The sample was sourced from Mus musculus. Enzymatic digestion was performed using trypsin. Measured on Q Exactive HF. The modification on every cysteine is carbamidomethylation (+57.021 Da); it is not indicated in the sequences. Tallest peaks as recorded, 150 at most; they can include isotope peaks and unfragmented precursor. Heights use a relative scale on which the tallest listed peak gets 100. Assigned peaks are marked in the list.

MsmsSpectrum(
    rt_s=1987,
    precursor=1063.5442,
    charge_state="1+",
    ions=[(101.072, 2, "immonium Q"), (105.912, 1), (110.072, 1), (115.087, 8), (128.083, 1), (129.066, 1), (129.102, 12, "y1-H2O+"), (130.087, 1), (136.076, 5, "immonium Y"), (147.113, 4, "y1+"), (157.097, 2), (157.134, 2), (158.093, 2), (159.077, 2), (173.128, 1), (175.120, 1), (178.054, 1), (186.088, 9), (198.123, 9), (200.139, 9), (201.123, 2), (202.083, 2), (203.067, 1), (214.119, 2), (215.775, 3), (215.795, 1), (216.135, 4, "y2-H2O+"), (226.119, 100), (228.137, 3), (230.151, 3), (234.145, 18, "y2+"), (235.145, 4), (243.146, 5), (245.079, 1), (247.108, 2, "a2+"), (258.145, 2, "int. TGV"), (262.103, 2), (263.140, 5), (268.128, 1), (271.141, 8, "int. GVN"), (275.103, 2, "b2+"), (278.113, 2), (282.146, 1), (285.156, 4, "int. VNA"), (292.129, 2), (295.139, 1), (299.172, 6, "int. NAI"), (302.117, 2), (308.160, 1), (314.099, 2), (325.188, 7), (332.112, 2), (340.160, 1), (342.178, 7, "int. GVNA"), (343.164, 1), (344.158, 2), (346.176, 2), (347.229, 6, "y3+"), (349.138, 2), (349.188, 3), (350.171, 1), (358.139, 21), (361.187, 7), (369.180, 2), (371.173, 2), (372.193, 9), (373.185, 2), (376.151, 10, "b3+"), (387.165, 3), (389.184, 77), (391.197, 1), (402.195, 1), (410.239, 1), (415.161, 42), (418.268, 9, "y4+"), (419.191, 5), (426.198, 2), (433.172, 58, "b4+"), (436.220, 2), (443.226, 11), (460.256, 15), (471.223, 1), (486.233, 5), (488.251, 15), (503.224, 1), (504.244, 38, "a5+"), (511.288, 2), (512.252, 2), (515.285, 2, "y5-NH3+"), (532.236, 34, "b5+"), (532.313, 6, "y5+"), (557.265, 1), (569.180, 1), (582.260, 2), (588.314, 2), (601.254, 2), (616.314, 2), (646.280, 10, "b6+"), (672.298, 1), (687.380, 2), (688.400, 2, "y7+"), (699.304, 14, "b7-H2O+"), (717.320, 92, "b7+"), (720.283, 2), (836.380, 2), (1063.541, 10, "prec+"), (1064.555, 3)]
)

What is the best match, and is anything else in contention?
(pyro)-QYTGVNAISK
Probability: 99%
Not ruled out: none found

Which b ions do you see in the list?
b2, b3, b4, b5, b6 and b7.

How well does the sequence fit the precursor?
Error in ppm: +2.2 (calculated m/z 1063.5419).

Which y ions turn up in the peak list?
y1, y2, y3, y4, y5 and y7.